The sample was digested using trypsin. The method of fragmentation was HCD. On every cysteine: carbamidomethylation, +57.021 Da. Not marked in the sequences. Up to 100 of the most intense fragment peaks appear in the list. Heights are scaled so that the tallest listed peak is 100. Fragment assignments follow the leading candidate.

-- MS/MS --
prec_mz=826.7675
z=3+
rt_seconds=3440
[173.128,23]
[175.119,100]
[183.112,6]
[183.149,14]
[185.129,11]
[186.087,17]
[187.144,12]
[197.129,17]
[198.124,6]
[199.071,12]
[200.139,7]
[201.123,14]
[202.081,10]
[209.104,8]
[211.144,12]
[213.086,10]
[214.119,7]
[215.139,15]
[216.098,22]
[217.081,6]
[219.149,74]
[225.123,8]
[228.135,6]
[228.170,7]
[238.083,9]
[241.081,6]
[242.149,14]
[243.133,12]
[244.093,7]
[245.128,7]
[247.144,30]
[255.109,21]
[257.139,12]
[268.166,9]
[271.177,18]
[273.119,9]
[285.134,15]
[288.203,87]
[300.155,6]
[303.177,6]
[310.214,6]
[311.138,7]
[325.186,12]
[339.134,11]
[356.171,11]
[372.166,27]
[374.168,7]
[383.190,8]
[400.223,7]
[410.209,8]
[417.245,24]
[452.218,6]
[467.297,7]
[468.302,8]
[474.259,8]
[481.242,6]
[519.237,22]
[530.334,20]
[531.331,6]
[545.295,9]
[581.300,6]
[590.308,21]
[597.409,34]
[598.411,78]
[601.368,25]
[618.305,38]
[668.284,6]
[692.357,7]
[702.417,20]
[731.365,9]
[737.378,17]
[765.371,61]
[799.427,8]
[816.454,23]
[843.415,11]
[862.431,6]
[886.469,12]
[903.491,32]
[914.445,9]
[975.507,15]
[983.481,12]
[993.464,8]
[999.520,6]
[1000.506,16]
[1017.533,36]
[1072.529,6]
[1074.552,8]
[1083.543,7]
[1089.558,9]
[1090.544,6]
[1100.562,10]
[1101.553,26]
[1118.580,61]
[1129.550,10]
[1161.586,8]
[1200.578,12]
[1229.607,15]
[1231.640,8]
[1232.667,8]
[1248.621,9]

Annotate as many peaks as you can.
ion	m/z
y1 +R	175.119
y2 +I	288.203
y3 +E	417.245
y4 +I	530.334
y5 +A	601.368
y6 +T	702.417
y7 +N	816.454
y8 +S	903.491
y9 +N	1017.533
y10 +T	1118.580
y18^2	999.520
b2 +FV	247.144
b3 +Y	410.209
b4 +A	481.242
b5 +H	618.305
b6 +F	765.371
b6^2	383.190
b7 +P	862.431
b8 +I	975.507
b9 +N	1089.558
y2-NH3	271.177
y3-NH3	400.223
y7-NH3	799.427
y8-NH3	886.469
y9-NH3	1000.506
y10-H2O	1100.562
y10-NH3	1101.553
b9-NH3	1072.529
b11-H2O	1229.607
a2	219.149
a5	590.308
a6	737.378
internal SI-CO	173.128
internal SI-H2O	183.112
internal PI-CO	183.149
internal AI	185.129
internal NA	186.087
internal IT-CO	187.144
internal IT-H2O	197.129
internal IN-CO	200.139
internal SI	201.123
internal NS	202.081
internal AH	209.104
internal PI	211.144
internal IT	215.139
internal TN	216.098
internal IE-H2O	225.123
internal IN	228.135
internal IE	243.133
internal FP	245.128
internal NAS-H2O	255.109
internal HF-CO	257.139
internal NAS	273.119
internal HF	285.134
internal PIN	325.186
internal AHF	356.171
internal YAH	372.166
internal SNTA	374.168
internal YAHF	519.237

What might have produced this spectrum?
FVYAHFPINASITNSNTAIEIR, probability 99%